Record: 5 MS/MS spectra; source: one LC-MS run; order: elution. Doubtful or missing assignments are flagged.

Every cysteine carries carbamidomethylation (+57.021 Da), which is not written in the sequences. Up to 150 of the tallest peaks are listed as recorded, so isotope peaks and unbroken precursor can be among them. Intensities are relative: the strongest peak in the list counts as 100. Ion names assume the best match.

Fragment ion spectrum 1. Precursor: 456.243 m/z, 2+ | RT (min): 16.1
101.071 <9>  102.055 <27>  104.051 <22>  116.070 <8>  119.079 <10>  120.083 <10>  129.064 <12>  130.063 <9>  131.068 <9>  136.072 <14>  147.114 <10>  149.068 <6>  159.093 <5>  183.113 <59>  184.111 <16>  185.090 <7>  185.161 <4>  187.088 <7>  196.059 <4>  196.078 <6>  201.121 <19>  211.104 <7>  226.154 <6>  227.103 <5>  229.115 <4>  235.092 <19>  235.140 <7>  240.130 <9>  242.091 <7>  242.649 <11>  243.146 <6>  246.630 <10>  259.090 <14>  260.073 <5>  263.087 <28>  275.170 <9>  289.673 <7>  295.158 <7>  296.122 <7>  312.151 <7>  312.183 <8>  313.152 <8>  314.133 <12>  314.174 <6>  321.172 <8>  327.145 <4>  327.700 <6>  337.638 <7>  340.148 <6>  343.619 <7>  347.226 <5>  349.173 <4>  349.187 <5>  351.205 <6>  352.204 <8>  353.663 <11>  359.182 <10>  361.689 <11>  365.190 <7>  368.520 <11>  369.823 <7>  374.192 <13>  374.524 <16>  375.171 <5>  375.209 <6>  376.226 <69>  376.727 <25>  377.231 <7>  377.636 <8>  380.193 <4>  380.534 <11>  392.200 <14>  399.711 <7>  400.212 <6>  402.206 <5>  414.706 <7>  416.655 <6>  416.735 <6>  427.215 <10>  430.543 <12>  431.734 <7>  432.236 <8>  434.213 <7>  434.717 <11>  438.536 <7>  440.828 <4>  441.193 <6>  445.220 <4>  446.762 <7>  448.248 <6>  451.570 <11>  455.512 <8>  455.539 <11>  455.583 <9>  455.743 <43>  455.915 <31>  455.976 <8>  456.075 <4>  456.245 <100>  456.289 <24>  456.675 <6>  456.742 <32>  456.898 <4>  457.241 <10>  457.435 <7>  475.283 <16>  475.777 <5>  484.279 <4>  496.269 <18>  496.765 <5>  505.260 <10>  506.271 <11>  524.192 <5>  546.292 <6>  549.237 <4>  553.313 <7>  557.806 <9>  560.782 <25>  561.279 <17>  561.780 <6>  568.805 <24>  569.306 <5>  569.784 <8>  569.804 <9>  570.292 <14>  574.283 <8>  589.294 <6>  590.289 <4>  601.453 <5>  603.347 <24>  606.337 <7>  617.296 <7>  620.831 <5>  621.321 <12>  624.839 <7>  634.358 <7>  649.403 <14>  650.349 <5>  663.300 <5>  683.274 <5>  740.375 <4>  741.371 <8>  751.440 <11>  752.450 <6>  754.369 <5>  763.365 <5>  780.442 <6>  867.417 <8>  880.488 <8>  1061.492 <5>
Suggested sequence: unidentified

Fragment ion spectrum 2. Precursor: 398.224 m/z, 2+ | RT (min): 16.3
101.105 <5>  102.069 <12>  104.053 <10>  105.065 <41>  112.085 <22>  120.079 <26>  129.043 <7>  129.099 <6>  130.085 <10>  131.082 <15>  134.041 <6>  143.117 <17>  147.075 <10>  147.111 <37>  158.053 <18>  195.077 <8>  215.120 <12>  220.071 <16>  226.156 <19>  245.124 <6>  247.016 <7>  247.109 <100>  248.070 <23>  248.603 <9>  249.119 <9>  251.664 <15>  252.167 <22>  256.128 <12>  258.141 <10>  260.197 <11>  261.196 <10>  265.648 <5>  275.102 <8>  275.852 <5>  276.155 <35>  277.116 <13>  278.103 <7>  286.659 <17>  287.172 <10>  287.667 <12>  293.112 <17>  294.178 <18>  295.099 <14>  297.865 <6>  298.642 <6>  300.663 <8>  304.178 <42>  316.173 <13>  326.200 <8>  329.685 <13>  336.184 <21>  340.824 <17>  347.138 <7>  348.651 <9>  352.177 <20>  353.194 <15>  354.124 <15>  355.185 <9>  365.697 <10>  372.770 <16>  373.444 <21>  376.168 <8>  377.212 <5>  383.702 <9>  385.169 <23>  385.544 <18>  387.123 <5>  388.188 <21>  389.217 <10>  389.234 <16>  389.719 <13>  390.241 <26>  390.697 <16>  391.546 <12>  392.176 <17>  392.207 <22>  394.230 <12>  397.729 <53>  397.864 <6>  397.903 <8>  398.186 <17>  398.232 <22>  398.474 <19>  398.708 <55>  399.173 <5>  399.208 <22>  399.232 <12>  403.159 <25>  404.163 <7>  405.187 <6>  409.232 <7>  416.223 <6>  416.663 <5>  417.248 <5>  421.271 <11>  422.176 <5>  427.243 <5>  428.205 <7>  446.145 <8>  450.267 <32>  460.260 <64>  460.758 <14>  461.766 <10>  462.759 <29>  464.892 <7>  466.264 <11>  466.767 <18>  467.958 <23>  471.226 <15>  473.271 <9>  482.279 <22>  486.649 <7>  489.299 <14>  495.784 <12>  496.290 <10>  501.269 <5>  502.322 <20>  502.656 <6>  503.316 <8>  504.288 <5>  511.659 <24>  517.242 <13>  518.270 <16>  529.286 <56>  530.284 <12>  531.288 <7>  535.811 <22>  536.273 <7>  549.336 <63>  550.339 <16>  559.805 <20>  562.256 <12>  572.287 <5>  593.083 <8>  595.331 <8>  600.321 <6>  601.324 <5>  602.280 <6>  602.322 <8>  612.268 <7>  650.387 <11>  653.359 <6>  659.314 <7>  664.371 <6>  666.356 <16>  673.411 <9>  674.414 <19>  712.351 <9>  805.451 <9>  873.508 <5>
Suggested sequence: no reliable match

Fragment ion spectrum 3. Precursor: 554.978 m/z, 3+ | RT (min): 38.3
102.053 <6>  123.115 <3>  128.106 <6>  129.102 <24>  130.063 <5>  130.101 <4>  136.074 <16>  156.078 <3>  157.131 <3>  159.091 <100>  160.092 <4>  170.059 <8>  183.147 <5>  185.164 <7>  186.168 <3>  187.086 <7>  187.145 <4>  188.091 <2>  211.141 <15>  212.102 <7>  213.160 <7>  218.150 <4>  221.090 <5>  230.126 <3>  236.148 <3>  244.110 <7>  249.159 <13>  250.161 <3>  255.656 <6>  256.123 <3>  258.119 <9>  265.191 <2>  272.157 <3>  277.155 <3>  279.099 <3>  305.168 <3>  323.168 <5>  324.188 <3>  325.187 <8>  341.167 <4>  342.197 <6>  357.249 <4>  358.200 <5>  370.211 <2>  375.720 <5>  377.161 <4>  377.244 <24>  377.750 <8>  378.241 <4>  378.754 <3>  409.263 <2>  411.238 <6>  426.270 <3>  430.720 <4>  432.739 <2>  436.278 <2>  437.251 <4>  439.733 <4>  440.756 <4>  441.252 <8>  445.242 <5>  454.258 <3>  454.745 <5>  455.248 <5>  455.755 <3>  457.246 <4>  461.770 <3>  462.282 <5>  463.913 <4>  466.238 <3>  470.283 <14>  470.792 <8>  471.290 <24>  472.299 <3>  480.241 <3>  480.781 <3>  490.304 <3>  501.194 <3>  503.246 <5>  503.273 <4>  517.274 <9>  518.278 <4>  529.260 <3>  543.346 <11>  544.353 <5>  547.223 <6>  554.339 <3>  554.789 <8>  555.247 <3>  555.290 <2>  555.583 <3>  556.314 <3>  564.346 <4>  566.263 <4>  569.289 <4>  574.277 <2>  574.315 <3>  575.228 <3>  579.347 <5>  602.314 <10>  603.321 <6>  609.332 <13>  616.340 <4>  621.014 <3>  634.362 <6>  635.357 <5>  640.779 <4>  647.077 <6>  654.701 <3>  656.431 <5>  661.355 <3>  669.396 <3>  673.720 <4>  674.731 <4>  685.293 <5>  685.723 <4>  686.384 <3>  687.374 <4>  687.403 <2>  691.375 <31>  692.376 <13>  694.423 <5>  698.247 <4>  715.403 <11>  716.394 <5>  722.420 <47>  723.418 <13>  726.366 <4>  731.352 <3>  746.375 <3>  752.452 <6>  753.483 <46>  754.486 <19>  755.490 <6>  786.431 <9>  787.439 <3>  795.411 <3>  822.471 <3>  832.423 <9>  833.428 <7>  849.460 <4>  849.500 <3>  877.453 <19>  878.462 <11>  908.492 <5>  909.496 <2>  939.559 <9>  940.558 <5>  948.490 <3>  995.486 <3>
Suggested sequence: not identified

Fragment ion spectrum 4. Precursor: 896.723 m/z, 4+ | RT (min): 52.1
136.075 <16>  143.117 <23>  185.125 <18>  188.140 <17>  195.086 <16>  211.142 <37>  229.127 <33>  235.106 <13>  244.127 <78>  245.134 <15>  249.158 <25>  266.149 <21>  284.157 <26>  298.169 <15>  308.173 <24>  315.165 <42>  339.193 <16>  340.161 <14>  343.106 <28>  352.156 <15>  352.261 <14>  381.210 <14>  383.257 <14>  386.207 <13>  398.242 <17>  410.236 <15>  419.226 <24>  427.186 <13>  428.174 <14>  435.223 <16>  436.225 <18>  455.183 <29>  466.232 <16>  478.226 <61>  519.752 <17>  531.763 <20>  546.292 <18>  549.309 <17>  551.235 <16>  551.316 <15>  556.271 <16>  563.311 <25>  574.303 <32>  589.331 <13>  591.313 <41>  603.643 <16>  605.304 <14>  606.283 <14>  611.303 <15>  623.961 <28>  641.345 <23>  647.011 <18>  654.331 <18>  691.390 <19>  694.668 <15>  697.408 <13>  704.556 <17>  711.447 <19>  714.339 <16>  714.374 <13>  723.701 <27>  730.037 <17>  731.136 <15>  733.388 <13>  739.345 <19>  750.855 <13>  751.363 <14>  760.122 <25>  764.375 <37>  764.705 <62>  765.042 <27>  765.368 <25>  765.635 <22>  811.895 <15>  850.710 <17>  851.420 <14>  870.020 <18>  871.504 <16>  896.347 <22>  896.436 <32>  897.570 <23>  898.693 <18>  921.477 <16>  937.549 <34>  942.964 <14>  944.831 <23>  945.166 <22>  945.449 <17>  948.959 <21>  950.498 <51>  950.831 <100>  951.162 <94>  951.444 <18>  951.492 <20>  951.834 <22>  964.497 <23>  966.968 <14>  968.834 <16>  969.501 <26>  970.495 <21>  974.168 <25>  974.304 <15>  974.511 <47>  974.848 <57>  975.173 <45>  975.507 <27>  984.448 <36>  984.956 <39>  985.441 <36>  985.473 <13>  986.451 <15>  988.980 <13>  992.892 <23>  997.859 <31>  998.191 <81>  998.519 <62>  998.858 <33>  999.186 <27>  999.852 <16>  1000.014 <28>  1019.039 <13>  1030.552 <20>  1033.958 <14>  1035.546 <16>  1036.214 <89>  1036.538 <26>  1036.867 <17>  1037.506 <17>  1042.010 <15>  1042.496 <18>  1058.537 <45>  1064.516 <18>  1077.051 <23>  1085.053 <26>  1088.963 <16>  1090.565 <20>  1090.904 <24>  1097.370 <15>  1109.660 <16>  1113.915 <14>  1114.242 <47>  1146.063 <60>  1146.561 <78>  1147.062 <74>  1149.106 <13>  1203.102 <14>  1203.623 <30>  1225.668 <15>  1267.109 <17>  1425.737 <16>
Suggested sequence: unassigned

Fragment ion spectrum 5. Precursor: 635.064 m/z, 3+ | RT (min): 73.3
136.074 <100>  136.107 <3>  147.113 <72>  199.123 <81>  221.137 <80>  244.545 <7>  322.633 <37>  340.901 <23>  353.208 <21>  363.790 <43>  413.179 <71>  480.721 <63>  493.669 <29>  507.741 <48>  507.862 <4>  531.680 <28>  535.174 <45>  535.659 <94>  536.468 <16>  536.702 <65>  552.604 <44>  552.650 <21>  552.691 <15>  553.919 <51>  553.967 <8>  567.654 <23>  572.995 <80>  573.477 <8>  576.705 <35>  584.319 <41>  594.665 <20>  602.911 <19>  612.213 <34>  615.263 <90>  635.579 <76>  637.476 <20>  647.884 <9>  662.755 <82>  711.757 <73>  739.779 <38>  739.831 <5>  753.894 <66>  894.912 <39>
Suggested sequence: no confident match

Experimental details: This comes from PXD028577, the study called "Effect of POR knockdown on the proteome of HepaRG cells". Species: Homo sapiens. Proteomic effects of CRISPR/Cas9-mediated POR knockdown in the human hepatic cell line HepaRG were studied. Two independent POR knockdown lines were compared with a vector control line using label-free LC-MS/MS, with three biological replicates each. Conditions of this sample: strain: HepaRG; material: differentiated HepaRG cells. The protein sample was treated with trypsin for digestion. The mass spectrometer was 6550 iFunnel Q-TOF LC/MS.